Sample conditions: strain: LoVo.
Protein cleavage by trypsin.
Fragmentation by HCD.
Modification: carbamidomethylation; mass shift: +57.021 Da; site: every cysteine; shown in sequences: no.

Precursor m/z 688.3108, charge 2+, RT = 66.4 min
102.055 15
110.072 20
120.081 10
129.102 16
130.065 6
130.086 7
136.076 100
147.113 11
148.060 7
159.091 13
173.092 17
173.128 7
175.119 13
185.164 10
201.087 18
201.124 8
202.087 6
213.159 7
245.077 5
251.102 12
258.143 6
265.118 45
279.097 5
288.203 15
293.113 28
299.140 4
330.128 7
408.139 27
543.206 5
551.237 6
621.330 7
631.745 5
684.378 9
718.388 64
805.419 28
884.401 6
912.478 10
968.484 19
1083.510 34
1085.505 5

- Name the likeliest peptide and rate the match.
  YEDYSPGFEIR (99%)

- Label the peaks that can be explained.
  175.119 y(1)+
288.203 y(2)+
621.330 y(5)+
718.388 y(6)+
805.419 y(7)+
968.484 y(8)+
1083.510 y(9)+
293.113 b(2)+
408.139 b(3)+
265.118 a(2)+
245.077 internal ED
251.102 internal YS
279.097 internal DY
102.055 immonium E
120.081 immonium F
136.076 immonium Y

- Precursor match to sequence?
  A theoretical m/z of 688.3119 puts the error at -1.6 ppm.

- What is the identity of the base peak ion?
  The ion immonium Y gives the peak at m/z 136.076; it corresponds to the immonium ion of tyrosine.

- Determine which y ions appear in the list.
  y1, y2, y5, y6, y7, y8 and y9.